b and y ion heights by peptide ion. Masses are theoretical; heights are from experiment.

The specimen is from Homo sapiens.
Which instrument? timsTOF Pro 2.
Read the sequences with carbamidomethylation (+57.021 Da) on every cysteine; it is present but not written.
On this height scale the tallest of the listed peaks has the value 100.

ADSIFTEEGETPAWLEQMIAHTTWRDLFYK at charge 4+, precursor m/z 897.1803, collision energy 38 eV
274.1034 54 b3
387.1874 63 b4
534.2559 27 b5
635.3035 52 b6
719.3673 50 y11²⁺
764.3461 6 b7
841.4567 40 y6
893.3887 37 b8
905.4589 48 y14²⁺
969.9802 48 y15²⁺
1026.5222 16 y16²⁺
1027.5360 41 y7
1079.4528 42 b10
1119.5619 64 y17²⁺
1180.5005 12 b11
1203.6068 100 y19²⁺
1254.1306 38 y20²⁺
1277.5532 42 b12
1347.1627 45 y22²⁺
1348.5903 32 b13
1411.6840 27 y23²⁺
1476.2053 39 y24²⁺

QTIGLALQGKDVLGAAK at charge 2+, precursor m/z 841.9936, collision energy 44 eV
218.1499 89 y2
346.2085 65 y4
459.2926 58 y5
513.3031 77 b5
558.3610 83 y6
584.3402 87 b6
673.3879 61 y7
697.4243 56 b7
825.4829 35 b8
858.5043 75 y9
986.5629 84 y10
1010.5993 46 b10
1099.6470 69 y11
1125.6262 14 b11
1170.6841 100 y12
1224.6947 23 b12
1283.7682 38 y13
1337.7787 26 b13
1340.7897 76 y14
1453.8737 31 y15

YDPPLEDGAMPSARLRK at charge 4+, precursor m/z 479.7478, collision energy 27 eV
279.0975 39 b2
376.1503 29 b3
414.2641 71 y7²⁺
473.2031 92 b4
479.7844 30 y8²⁺
515.3029 53 y9²⁺
543.8137 93 y10²⁺
586.2872 52 b5
601.3271 100 y11²⁺
665.8484 58 y12²⁺
827.5210 41 y7
885.4356 32 b16²⁺
958.4153 52 b9

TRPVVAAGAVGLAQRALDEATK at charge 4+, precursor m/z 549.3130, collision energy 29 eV
248.1605 12 y2
258.1561 9 b2
277.1765 16 b5²⁺
312.6950 10 b6²⁺
319.1976 16 y3
348.2136 13 b7²⁺
355.2088 9 b3
376.7243 12 b8²⁺
412.2429 12 b9²⁺
448.2402 9 y4
454.2773 17 b4
516.2776 14 y9²⁺
551.7962 31 y10²⁺
553.3456 51 b5
608.3383 14 y11²⁺
624.3828 13 b6
636.8489 100 y12²⁺
676.3512 6 y6
686.3832 25 y13²⁺
695.4199 19 b7
721.9017 29 y14²⁺
724.4282 8 b15²⁺
747.3883 15 y7
750.4125 28 y15²⁺
752.4413 10 b8
785.9310 23 y16²⁺
821.4496 6 y17²⁺
823.4785 41 b9
979.5684 8 b11
1024.5660 6 b21²⁺
1102.5851 8 y10
1272.6907 5 y12
1371.7590 4 y13

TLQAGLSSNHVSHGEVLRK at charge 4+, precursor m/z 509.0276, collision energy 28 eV
515.3664 60 y4
644.4090 51 y5
681.8655 43 y12²⁺
701.4304 75 y6
725.3815 50 y13²⁺
810.4343 87 y15²⁺
845.9528 100 y16²⁺
925.5214 43 y8
1024.5898 41 y9

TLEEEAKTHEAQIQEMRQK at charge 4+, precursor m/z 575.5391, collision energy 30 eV
215.1390 66 b2
344.1816 69 b3
410.2107 64 y6²⁺
466.7527 76 y7²⁺
473.2242 56 b4
520.2563 94 b9²⁺
530.7820 94 y8²⁺
562.3130 62 y4
566.3006 85 y9²⁺
584.7776 99 b10²⁺
673.3039 80 b6
684.3255 22 b12²⁺
691.3556 53 y5
699.3513 71 y11²⁺
740.8676 72 b13²⁺
749.8752 51 y12²⁺
801.3989 32 b7
804.8969 56 b14²⁺
813.9227 58 y13²⁺
819.4141 99 y6
849.4412 100 y14²⁺
902.4465 24 b8
913.9625 6 y15²⁺
932.4982 55 y7
978.4838 76 y16²⁺
1012.9890 44 b17²⁺
1039.5055 32 b9
1060.5568 28 y8
1099.5471 35 y18²⁺
1131.5939 30 y9